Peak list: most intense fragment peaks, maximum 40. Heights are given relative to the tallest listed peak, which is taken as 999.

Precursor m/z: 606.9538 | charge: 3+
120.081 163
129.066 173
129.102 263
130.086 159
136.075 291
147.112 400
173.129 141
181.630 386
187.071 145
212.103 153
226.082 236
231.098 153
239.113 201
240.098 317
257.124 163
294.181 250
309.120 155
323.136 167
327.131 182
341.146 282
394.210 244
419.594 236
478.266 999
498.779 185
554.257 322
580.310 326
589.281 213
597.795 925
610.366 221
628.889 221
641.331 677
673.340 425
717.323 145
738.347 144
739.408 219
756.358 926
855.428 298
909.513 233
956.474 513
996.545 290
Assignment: ENTEGEYSGLEHQVVK
Conf.: very high, 99%
Next best: none
Chemical formula: C77H119N21O30; Monoisotopic mass: 1817.8432 Da; Bond coverage: 8 of 15; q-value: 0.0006; Organism: Arabidopsis thaliana; Measured neutral mass: 1817.840 Da; Order taken from the database: E1-E4, G5-E6, G9-L10, H12-Q13
Ions assigned: 129.102 (y1-H2O), 130.086 (y1-NH3), 136.075 (imm. Y), 147.112 (y1), 173.129 (y3²⁺), 226.082 (b2-H2O), 327.131 (b3-H2O), 498.779 (y9²⁺), 580.310 (y10²⁺), 610.366 (y5), 673.340 (y12²⁺), 739.408 (y6), 909.513 (y8), 996.545 (y9)

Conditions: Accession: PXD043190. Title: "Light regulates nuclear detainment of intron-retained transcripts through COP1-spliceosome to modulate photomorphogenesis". The analysed material came from Arabidopsis thaliana. Proteolysis was carried out with trypsin. Acquisition details: instrument Orbitrap Fusion, fragmentation HCD.